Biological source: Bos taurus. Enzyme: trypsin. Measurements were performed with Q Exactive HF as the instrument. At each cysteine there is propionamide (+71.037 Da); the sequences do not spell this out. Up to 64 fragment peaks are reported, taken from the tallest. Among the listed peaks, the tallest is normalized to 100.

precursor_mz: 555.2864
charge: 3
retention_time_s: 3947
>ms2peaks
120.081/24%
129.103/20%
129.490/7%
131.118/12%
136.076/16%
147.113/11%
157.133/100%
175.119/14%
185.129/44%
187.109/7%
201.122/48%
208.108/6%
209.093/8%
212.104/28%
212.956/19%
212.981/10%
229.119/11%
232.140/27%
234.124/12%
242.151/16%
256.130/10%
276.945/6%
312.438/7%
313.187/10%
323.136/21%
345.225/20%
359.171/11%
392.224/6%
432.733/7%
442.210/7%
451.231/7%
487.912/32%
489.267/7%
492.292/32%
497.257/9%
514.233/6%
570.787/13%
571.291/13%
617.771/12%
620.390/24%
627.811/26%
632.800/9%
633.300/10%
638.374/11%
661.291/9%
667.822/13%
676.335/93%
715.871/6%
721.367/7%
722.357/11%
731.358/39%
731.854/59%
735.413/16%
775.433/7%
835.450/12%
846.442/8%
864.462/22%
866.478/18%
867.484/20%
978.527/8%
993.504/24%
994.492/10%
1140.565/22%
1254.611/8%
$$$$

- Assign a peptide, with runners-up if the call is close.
  #1 ALQPNFEEDKFLGR | confident

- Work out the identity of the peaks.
  120.08 is Imm-F, 157.13 is a2, 175.12 is y1, 185.13 is b2, 212.10 is int. PN, 232.14 is y2, 242.15 is int. LQ, 313.19 is b3, 345.23 is y3, 359.17 is int. PNF, 432.73 is y7++, 492.29 is y4, 497.26 is y8++, 570.79 is y9++, 571.29 is y9++ isotope, 620.39 is y5, 627.81 is y10++, 667.82 is y11-NH3++, 676.34 is y11++, 731.36 is y12-H2O++, 731.85 is y12-NH3++, 735.41 is y6, 846.44 is y7-H2O, 864.46 is y7, 993.50 is y8, 1140.57 is y9, 1254.61 is y10

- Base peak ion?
  The ion at m/z 157.133 is a2, corresponding to the first 2 residues (AL), charge 1+, minus CO.

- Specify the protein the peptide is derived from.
  Prostaglandin-H2 D-isomerase (PTGDS, O02853), residues 29 to 42.

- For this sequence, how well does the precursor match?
  That is an error of +0.5 ppm, since the calculated m/z is 555.2861.